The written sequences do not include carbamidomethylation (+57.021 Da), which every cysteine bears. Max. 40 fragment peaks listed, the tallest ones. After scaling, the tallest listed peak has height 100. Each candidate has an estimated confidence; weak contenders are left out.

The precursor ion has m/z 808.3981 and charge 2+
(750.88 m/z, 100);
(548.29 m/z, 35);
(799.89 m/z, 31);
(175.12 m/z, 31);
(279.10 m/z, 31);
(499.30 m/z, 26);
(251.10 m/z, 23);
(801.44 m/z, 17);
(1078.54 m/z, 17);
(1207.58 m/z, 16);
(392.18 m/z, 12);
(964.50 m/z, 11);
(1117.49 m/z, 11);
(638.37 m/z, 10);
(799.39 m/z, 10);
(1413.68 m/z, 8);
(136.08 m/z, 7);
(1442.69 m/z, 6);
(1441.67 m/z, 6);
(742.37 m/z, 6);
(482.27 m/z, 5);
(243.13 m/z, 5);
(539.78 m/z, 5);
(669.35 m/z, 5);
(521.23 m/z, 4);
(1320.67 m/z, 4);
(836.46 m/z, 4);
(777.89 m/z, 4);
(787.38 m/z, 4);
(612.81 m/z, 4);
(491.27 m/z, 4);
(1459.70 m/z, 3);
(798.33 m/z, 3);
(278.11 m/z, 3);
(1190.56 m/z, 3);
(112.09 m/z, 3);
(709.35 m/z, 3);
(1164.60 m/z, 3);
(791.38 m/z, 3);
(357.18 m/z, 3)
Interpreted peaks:
175.12  y1 +R
499.30  y4 +PNL
491.27  y7^2 +YYR
548.29  y8^2 +N
612.81  y9^2 +E
669.35  y10^2 +L
750.88  y11^2 +Y
279.10  b2 +DY
392.18  b3 +L
521.23  b4 +E
798.33  b6 +NY
1117.49  b8 +YR
1441.67  b11 +PNL
482.27  y4-NH3
638.37  y5-NH3
801.44  y6-NH3
964.50  y7-NH3
1078.54  y8-NH3
539.78  y8-NH3^2
1207.58  y9-NH3
1320.67  y10-NH3
742.37  y11-NH3^2
251.10  a2
1413.68  a11
799.39  precursor-H2O^2
799.89  precursor-NH3^2
243.13  LE internal
278.11  NY internal
357.18  LEN internal
112.09  immonium R-NH3
136.08  immonium Y
1442.69  b11 M+1
Interpretation: DYLENYYRPNLR
Estimated probability: 0.99
Chemical formula: C73H106N20O22 | Precursor mass error: +1.6 ppm | Share of listed intensity explained: 95% | Backbone bonds with an ion: 8 of 11 | Protein match: 2-hydroxyhepta-2,4-diene-1,7-dioate isomerase (GPY51_03485, A0A6L9JJM2) | Organism: Photorhabdus laumondii | Precursor neutral mass: 1614.782 Da

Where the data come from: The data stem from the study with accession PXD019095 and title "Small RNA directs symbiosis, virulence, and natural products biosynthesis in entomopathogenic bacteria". The sample was sourced from Photorhabdus laumondii. The sample was digested using trypsin. Tandem mass spectra were obtained on Q Exactive.